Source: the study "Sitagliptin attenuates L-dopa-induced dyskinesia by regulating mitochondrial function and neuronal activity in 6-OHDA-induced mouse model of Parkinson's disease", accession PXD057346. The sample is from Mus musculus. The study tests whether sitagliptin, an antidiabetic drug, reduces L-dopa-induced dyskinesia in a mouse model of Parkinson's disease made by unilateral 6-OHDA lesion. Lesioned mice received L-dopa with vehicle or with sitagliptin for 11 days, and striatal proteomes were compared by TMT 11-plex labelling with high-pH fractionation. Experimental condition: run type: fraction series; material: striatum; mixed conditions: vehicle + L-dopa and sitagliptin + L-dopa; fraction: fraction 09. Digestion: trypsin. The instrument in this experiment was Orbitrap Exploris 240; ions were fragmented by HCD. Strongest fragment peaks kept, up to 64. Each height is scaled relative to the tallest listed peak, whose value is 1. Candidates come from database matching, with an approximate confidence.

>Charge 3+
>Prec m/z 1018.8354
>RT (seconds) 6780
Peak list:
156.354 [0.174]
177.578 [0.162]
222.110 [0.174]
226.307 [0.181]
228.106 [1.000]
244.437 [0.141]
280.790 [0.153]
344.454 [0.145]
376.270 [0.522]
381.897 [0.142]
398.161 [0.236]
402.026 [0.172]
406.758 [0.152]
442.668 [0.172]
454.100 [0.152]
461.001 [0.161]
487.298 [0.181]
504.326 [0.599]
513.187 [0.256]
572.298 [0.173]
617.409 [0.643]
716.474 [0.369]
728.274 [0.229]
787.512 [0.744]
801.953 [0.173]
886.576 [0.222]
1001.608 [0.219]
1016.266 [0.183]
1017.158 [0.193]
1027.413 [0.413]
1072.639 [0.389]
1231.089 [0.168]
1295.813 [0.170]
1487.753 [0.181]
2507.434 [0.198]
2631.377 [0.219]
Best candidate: [+42.0106]-SEPGGGEDGSAGLEVSAVQNVADVAVLQK[+229.1629] (prob. 90%)
Formula: C126[13C]4H213N34[15N]O49 | Calculated monoisotopic mass: 3053.5356 Da | Mass error: -16.8 ppm | Backbone bonds with an ion: 8 of 28 | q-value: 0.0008 | Order taken from the database: S1-V21
Fragment assignments: 376.27 -> y1 | 398.16 -> PGGGE internal | 487.30 -> y2-NH3 | 504.33 -> y2 | 513.19 -> PGGGED internal | 617.41 -> y3 | 716.47 -> y4 | 787.51 -> y5 | 886.58 -> y6 | 1001.61 -> y7 | 1072.64 -> y8